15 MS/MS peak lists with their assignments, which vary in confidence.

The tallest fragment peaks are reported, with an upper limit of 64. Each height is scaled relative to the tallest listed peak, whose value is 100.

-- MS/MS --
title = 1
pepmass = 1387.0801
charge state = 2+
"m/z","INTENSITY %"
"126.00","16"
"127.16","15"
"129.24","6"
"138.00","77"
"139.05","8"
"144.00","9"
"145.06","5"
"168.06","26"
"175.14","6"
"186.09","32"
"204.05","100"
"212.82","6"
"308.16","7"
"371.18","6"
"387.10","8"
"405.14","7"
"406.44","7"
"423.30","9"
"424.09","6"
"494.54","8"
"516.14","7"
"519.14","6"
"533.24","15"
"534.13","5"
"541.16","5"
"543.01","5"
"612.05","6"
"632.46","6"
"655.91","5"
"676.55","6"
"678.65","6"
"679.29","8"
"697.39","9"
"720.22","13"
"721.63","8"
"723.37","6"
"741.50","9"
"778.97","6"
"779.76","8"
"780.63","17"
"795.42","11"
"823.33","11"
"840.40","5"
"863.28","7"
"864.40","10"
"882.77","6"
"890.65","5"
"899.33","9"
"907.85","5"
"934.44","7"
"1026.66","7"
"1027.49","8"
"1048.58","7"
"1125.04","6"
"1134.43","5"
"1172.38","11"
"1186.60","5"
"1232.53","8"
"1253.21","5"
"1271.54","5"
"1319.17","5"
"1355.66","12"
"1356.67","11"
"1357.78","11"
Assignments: nothing assigned
Rank 1: no reliable match
Precursor neutral mass: 2772.146 Da

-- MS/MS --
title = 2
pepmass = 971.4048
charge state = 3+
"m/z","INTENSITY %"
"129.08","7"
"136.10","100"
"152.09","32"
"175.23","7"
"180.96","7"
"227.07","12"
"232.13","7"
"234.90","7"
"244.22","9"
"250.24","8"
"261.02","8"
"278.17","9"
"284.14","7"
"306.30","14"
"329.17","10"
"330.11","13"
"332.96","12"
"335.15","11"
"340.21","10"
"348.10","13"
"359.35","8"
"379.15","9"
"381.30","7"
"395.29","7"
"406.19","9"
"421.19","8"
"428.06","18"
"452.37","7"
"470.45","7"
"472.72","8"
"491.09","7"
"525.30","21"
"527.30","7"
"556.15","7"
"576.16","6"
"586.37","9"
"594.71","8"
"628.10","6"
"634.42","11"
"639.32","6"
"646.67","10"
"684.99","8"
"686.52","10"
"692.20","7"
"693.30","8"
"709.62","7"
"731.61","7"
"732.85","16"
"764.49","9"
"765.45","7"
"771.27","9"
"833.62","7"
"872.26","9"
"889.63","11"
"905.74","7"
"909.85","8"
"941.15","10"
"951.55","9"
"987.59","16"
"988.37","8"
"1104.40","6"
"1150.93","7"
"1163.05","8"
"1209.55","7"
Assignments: nothing assigned
Rank 1: no peptide assigned
Precursor neutral mass: 2911.193 Da

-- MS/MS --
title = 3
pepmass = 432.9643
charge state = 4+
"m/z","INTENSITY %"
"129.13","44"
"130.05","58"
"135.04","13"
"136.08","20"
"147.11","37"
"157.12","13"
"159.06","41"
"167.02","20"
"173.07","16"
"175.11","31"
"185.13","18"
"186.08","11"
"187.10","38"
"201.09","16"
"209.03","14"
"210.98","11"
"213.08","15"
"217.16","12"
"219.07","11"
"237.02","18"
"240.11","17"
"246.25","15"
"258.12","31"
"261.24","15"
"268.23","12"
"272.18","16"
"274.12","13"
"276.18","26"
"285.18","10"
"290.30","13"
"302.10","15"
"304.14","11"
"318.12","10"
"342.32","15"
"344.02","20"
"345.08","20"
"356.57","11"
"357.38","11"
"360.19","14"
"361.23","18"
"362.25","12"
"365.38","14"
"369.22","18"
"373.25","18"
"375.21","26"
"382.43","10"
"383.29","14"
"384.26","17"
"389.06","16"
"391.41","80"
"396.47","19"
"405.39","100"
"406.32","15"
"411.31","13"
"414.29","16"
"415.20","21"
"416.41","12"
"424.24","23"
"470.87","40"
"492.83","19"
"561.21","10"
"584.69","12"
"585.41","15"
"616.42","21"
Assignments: nothing assigned
Rank 1: no confident match
Precursor neutral mass: 1727.828 Da

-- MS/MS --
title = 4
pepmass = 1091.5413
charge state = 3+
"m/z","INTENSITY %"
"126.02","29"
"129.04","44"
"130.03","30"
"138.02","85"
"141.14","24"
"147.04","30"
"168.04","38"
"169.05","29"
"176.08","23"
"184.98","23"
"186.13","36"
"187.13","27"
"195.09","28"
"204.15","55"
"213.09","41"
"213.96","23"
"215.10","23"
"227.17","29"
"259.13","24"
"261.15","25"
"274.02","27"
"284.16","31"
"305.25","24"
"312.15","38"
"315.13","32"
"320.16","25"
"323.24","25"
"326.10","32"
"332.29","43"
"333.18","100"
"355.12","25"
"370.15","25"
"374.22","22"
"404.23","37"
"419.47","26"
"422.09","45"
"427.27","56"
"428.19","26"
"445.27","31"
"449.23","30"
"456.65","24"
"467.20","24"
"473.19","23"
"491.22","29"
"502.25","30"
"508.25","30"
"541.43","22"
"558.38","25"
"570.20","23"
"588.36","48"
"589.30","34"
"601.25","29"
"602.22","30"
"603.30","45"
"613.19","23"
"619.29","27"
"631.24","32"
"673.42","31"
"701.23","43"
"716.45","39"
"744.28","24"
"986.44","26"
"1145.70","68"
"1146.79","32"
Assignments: nothing assigned
Rank 1: not identified
Precursor neutral mass: 3271.602 Da

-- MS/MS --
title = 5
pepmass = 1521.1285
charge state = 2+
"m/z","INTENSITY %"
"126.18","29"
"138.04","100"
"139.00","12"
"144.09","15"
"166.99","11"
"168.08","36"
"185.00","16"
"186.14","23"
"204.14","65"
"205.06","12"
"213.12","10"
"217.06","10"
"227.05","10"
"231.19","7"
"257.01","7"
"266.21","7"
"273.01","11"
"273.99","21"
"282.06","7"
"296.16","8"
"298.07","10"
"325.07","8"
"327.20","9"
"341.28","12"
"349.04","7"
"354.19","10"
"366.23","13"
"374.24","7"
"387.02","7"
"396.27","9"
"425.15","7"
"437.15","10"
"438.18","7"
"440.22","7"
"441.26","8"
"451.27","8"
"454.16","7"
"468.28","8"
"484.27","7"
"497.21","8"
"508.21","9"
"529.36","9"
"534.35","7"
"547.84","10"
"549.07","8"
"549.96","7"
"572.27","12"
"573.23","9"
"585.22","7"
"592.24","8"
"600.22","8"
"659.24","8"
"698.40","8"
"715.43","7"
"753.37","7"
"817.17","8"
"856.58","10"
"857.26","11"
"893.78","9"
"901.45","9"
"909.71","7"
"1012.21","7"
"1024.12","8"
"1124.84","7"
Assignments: nothing assigned
Rank 1: unassigned
Precursor neutral mass: 3040.242 Da

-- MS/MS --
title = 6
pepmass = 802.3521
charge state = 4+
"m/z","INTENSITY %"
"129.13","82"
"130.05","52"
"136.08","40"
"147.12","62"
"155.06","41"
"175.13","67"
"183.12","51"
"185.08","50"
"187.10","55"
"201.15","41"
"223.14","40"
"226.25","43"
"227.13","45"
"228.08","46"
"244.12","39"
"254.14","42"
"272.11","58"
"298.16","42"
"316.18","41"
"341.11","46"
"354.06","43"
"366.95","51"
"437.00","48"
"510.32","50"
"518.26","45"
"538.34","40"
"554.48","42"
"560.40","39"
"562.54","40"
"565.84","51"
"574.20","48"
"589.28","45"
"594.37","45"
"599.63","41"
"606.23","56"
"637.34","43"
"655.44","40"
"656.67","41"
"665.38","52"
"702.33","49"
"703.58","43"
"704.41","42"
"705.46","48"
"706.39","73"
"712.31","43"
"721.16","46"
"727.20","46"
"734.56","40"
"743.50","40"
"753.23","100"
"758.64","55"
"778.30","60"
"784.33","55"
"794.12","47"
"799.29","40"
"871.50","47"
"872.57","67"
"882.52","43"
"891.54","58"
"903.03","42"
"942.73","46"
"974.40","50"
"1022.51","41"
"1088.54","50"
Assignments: nothing assigned
Rank 1: no reliable match
Precursor neutral mass: 3205.379 Da

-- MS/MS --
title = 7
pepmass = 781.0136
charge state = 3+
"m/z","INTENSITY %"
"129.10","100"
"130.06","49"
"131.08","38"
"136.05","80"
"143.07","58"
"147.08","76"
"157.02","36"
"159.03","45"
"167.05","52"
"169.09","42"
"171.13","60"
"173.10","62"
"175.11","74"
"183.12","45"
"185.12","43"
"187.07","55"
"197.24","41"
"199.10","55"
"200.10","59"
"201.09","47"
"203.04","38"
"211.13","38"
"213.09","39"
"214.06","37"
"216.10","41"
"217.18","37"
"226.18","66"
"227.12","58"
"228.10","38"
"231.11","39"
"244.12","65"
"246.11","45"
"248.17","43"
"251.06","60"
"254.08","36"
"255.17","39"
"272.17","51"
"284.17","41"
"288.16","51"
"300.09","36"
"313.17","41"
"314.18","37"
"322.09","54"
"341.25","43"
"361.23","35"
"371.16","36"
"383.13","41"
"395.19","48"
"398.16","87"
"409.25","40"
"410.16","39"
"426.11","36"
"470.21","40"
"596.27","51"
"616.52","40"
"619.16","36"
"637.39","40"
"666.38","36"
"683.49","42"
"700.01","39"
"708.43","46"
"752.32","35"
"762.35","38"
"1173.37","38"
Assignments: nothing assigned
Rank 1: no confident match
Precursor neutral mass: 2340.019 Da

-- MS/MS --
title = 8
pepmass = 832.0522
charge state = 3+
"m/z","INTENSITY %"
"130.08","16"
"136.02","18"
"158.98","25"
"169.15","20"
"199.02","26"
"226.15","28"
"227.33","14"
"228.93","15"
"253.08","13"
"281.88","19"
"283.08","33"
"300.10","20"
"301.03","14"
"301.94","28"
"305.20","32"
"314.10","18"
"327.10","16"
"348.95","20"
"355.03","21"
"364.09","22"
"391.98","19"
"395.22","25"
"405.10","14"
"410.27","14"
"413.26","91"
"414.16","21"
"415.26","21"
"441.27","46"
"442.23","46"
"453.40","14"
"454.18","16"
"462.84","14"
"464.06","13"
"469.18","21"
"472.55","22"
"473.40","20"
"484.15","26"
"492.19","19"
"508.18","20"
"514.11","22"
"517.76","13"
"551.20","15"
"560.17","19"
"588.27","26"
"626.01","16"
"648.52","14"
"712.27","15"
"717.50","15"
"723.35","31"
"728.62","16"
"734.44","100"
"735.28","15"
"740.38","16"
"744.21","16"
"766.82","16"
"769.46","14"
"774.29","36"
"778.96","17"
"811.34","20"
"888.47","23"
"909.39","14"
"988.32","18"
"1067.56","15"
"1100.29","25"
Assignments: nothing assigned
Rank 1: unidentified
Precursor neutral mass: 2493.135 Da

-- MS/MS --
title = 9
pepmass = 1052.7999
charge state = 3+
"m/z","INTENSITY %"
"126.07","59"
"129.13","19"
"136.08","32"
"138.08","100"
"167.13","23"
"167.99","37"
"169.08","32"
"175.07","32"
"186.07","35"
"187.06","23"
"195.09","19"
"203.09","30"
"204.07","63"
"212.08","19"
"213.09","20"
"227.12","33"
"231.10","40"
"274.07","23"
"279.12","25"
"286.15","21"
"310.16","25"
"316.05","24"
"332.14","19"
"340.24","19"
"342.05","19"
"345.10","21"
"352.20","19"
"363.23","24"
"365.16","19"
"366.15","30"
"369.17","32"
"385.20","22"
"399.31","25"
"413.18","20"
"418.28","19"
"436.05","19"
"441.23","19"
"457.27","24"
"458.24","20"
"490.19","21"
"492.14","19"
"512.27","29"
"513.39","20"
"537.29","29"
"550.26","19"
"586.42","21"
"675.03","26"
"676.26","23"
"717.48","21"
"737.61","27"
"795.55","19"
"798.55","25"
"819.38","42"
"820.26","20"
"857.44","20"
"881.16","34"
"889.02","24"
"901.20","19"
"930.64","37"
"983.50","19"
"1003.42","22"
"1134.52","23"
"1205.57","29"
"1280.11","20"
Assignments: nothing assigned
Rank 1: unassigned
Precursor neutral mass: 3155.378 Da

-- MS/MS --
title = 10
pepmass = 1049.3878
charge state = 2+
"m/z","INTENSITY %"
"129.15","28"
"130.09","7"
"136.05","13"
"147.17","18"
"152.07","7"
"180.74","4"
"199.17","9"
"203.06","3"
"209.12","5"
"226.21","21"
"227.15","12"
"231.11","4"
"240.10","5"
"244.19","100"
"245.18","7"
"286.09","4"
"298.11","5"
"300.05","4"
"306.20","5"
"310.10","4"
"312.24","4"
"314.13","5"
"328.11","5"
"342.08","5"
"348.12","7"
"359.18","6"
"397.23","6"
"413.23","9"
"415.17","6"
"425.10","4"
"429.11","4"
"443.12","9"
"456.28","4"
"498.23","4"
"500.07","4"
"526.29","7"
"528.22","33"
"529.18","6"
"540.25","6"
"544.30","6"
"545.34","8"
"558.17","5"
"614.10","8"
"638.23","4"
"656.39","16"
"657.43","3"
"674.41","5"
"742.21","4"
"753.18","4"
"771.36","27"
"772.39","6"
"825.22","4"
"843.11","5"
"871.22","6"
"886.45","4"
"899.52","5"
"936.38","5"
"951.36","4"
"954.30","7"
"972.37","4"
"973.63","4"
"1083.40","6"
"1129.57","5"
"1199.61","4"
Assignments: y(1) +K (147.17) | y(2) +P (244.19) | y(3) +D (359.18) | y(5) +AD (545.34) | y(6) +E (674.41) | y(7) +P (771.36) | y(8) +K (899.52) | y(10) +TE (1129.57) | b(2) +(-17.03)-QS (199.17) | b(3) +E (328.11) | b(4) +D (443.12) | b(5) +D (558.17) | y(1)-H2O (129.15) | y(2)-H2O (226.21) | y(4)-H2O (456.28) | y(5)-NH3 (528.22) | b(3)-H2O (310.10) | b(4)-H2O (425.10) | b(5)-H2O (540.25) | b(7)-H3PO4 (742.21) | b(8)-H3PO4 (871.22) | b(8)-H2O (951.36) | b(9)-H3PO4 (972.37) | a(4) (415.17) | y(6)-H2O or b(6)-NH3 (656.39) | y(5)-NH3+i (529.18) | y(7)+i (772.39)
Rank 1: (-17.03)-QSEDDDS(+79.97)ETEKPEADDPK - 90%; or (-17.03)-QS(+79.97)EDDDSETEKPEADDPK - 5%
Localization is not certain.
Backbone bonds with an ion: 12 of 17
Protein: SAP30-binding protein (Sap30bp, Q02614)
Location: 71-88
Protein's organism: Mus musculus
Precursor neutral mass: 2096.761 Da

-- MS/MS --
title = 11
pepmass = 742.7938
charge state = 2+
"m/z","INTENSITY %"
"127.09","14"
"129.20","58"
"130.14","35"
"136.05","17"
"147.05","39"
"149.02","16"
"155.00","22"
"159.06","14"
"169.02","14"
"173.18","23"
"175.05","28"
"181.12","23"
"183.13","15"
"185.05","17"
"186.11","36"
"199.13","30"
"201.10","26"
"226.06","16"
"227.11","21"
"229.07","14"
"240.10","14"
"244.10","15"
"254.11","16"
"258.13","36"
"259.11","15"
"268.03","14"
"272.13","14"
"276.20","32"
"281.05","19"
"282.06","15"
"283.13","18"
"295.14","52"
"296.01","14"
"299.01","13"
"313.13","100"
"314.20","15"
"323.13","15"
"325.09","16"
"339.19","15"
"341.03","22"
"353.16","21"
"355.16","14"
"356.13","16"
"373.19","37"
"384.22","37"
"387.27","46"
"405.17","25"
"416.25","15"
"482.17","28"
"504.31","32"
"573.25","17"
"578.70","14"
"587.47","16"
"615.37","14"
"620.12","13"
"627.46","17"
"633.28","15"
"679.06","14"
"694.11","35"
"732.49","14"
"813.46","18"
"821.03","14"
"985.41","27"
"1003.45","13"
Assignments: y(1) +K (147.05) | y(2) +E (276.20) | y(3) +E (405.17) | y(4) +V (504.31) | y(5) +E (633.28) | y(6) +V (732.49) | b(2) +(-17.03)-QS (199.13) | b(3) +N (313.13) | b(4) +A (384.22) | y(1)-H2O (129.20) | y(3)-H2O (387.27) | y(5)-H2O (615.37) | y(9)-H3PO4 (1003.45) | b(2)-H2O (181.12) | b(3)-H2O (295.14) | b(6)-H2O (620.12) | a(4) (356.13) | parent-H3PO4^2 (694.11)
Rank 1: (-17.03)-QSNAS(+79.97)SDVEVEEK - 50%; or (-17.03)-QSNASS(+79.97)DVEVEEK - 45%
Localization is not certain.
Protein: PC4 and SFRS1-interacting protein (Psip1, Q99JF8)
Location: 101-113
Protein's organism: Mus musculus
Precursor neutral mass: 1483.573 Da

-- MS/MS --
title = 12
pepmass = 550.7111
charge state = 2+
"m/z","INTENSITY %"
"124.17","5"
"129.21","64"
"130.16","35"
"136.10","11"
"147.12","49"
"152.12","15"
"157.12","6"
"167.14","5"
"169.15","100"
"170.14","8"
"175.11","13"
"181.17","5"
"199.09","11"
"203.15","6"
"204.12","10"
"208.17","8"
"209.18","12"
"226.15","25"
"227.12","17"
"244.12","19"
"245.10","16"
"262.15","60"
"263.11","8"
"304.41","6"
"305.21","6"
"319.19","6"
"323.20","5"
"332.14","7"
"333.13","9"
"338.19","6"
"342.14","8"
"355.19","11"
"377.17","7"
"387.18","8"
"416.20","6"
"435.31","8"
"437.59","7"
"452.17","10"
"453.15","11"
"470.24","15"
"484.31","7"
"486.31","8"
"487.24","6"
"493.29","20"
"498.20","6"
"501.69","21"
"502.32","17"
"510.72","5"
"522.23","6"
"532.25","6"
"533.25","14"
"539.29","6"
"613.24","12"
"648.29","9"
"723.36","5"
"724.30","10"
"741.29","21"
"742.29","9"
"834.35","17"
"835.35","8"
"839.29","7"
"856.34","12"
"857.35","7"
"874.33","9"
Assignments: y(1) +K (147.12) | y(2) +D (262.15) | y(5) +EEQ (648.29) | b(3) +K(+42.01)DS(+79.97) (453.15) | b(6) +EEQ (839.29) | y(1)-H2O (129.21) | y(2)-H2O (244.12) | b(3)-H3PO4 (355.19) | b(3)-H2O (435.31) | b(4)-H3PO4 (484.31) | b(5)-H3PO4 (613.24) | b(6)-H3PO4 (741.29) | b(7)-H3PO4 (856.34) | parent-H3PO4^2 (501.69) | b(6)-H3PO4+i (742.29) | b(7)-H3PO4+i (857.35)
Rank 1: K(+42.01)DS(+79.97)EEQDK - 75%; or (+42.01)-KDS(+79.97)EEQDK - 20%
Localization is not certain.
Protein: DNA polymerase epsilon subunit 3 (Pole3, Q9JKP7)
Location: 113-120
Protein's organism: Mus musculus
Precursor neutral mass: 1099.408 Da

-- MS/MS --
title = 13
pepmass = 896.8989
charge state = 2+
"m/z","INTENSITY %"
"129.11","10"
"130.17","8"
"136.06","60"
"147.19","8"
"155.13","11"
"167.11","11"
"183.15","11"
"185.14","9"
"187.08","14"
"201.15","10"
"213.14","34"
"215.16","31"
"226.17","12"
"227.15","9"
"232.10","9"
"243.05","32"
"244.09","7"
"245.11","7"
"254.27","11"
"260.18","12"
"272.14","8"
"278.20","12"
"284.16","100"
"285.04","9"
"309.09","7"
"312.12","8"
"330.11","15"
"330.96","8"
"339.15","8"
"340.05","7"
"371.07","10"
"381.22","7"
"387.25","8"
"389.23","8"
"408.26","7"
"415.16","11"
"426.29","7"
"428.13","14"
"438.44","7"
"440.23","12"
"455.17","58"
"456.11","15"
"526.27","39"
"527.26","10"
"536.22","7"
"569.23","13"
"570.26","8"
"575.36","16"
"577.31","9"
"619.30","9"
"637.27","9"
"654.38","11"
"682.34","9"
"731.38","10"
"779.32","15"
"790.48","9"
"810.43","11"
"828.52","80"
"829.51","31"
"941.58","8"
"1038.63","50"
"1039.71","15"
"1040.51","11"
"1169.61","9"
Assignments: y(1) +K (147.19) | y(2) +L (260.18) | y(3) +E (389.23) | y(5) +GE (575.36) | y(7) +GV (731.38) | y(8) +P (828.52) | y(9) +L (941.58) | y(10) +P (1038.63) | y(11) +M (1169.61) | y(1)-H2O (129.11) | y(8)-H2O (810.43) | b(2)-H3PO4 (243.05) | b(4)-H3PO4 (455.17) | b(4)-NH3 (536.22) | b(5)-H3PO4 (526.27) | b(4)-H3PO4+i (456.11) | b(5)-H3PO4+i (527.26) | y(8)+i (829.51) | y(10)+i (1039.71)
Rank 1: (+42.01)-S(+79.97)MPDAMPLPGVGEELK - 99%
Backbone bonds with an ion: 9 of 15
Protein: S-adenosylhomocysteine hydrolase-like protein 1 (Ahcyl1, Q80SW1)
Location: 2-17
Protein's organism: Mus musculus
Precursor neutral mass: 1791.783 Da

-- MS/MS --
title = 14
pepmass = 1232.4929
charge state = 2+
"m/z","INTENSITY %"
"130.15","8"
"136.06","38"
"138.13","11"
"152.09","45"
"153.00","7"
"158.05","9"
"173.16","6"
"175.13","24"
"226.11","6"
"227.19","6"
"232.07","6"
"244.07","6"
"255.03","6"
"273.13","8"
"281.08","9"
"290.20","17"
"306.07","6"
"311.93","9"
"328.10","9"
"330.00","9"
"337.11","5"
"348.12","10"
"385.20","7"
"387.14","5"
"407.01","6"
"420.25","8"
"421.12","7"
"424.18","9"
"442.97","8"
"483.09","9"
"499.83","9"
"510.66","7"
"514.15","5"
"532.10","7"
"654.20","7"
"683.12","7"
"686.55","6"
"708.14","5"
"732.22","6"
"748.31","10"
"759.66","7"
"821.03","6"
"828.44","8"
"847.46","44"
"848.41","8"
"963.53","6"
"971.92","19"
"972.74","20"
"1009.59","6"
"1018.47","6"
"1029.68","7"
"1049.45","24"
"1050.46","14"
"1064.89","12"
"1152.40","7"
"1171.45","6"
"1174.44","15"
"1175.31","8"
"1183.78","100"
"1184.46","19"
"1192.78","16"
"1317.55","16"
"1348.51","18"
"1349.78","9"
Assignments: nothing assigned
Rank 1: no peptide assigned
Precursor neutral mass: 2462.971 Da

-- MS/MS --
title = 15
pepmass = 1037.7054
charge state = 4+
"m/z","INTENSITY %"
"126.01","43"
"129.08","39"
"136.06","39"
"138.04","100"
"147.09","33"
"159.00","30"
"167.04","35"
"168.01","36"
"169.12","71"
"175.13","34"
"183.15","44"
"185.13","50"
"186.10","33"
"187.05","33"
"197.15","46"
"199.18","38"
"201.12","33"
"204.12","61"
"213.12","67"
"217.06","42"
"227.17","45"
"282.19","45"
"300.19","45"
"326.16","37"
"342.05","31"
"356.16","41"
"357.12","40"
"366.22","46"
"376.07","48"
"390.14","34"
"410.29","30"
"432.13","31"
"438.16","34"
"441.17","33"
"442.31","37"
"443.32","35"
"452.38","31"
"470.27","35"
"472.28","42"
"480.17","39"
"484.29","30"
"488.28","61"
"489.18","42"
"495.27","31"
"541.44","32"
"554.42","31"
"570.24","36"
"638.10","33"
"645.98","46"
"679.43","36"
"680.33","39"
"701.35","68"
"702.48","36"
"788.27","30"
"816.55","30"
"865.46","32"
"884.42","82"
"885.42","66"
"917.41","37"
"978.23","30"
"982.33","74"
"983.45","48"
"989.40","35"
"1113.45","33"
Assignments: nothing assigned
Rank 1: unknown
Precursor neutral mass: 4146.792 Da

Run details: Taxonomy: Mus musculus. Acquired on Orbitrap Fusion Lumos. Fragment tolerance: 0.5 m/z.